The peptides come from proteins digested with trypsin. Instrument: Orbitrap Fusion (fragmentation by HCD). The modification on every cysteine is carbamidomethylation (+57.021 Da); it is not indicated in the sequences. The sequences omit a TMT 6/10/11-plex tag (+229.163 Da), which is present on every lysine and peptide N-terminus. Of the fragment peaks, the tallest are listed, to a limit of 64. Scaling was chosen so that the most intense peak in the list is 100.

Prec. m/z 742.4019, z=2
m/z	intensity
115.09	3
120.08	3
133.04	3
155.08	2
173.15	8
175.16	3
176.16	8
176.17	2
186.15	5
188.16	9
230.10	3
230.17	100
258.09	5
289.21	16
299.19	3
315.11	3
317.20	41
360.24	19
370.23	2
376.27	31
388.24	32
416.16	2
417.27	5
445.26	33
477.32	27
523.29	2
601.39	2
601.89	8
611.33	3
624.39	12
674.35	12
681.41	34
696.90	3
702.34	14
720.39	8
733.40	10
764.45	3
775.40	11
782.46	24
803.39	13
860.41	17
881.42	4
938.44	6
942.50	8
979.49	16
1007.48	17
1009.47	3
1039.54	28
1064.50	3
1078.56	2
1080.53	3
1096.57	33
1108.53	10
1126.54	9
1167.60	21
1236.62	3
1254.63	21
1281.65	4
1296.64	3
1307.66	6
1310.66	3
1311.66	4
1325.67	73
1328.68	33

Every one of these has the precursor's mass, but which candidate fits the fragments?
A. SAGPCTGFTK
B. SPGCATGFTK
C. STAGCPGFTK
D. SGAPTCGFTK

Option A, SAGPCTGFTK.

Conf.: secure, 99%
Peak labels: y1 (376.27), y2 (477.32), y3 (624.39), y4 (681.41), y5 (782.46), y6 (942.50), y7 (1039.54), y8 (1096.57), y9 (1167.60), b1 (317.20), b2 (388.24), b3 (445.26), b5 (702.34), b6 (803.39), b7 (860.41), b8 (1007.48), b9 (1108.53), y5-H2O (764.45), y8-H2O (1078.56), b2-H2O (370.23), a1 (289.21), a2 (360.24), a3 (417.27), a5 (674.35), a6 (775.40), a8 (979.49), a9 (1080.53), parent-H2O²⁺ (733.40), int. GP (155.08), int. PC-CO (230.10), int. PC (258.09), int. GPC (315.11), int. GPCT (416.16), F immonium (120.08), C(cam) immonium (133.04), intact tag (230.17)